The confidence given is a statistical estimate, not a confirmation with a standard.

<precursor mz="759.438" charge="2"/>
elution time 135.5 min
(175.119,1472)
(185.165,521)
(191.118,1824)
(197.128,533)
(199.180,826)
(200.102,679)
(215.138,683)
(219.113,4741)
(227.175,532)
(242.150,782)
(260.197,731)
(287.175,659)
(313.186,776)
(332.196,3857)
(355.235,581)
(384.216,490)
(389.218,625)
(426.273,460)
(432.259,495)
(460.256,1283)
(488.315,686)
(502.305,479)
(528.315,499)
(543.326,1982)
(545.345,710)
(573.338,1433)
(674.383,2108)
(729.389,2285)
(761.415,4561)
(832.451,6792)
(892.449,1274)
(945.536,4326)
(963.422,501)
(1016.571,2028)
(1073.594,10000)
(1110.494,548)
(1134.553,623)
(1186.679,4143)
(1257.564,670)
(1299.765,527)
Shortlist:
#1 AFILGALASGETLVR [firm]
Elemental formula: C69H116N18O20
Theoretical neutral mass: 1516.8613 Da
Share of listed intensity explained: 79%
Bonds covered: 10 of 14
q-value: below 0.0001
From protein: 3-phosphoshikimate 1-carboxyvinyltransferase (aroA, O67494)
Protein positions: 26-40
Protein's organism: Aquifex aeolicus
Neutral mass: 1516.861 Da
Order not fixed by the main ion series: A1-F2, G10-E11, T12-V14
Assignments:
175.119 → y1
488.315 → y4
674.383 → y6
761.415 → y7
832.451 → y8
945.536 → y9
1016.571 → y10
1073.594 → y11
1186.679 → y12
1299.765 → y13
219.113 → b2
332.196 → b3
502.305 → b5
573.338 → b6
191.118 → a2
545.345 → a6
197.128 → int TL-H2O
199.180 → int IL-CO
215.138 → int TL
227.175 → int IL
242.150 → int LGA
313.186 → int GALA
355.235 → int ILGA

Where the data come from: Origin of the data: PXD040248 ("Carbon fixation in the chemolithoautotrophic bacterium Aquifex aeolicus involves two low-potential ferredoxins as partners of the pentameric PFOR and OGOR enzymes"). The sample under study is from Aquifex aeolicus. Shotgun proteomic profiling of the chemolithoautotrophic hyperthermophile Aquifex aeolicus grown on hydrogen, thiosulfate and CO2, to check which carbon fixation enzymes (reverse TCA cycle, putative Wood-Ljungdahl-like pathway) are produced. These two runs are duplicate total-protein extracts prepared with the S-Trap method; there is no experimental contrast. Sample conditions: strain: VF5; material: cells; medium: SME mineral medium with thiosulfate under H2/CO2; time: late exponential phase; extract: total protein extract (5% SDS), S-Trap digestion. Protein cleavage by trypsin. Instrument: Q Exactive, HCD.